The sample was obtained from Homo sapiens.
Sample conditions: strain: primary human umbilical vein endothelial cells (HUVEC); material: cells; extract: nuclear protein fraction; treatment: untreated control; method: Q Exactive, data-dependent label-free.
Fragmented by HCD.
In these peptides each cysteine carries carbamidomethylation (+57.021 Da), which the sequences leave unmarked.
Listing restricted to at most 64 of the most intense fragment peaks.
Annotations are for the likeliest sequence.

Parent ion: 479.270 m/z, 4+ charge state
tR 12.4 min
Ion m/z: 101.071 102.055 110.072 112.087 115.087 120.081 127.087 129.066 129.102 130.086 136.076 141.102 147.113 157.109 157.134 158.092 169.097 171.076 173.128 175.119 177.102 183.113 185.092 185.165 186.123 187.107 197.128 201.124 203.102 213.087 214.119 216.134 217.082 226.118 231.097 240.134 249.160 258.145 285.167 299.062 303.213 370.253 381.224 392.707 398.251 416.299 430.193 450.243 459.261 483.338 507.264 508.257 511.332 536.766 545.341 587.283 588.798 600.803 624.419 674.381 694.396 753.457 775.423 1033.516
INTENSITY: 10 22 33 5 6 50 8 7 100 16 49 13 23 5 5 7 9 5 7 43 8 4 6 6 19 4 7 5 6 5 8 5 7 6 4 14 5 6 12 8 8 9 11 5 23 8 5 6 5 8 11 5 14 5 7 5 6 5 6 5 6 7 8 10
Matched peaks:
  175.119 y1 +R
  303.213 y2 +K
  416.299 y3 +L
  545.341 y4 +E
  674.381 y5 +E
  775.423 y6 +T
  1033.516 y8 +EE
  285.167 b2 +RQ
  398.251 b3 +I
  511.332 b4 +I
  624.419 b5 +L
  753.457 b6 +E
  157.109 y1-H2O
  158.092 y1-NH3
  508.257 y8-H2O^2
  381.224 b3-NH3
  370.253 a3
  483.338 a4
  101.071 imm(Q)
  102.055 imm(E)
  112.087 imm(R-NH3)
Leading candidate: RQIILEKEETEELKR, very strong, 99%
Modifications: none
Calculated mass: 1913.0582 Da
Share of listed intensity explained: 31%
Source protein: X-ray repair cross-complementing protein 6 (XRCC6, P12956)
Residues: 325-339
Protein's organism: Homo sapiens
Order taken from the database: R1-Q2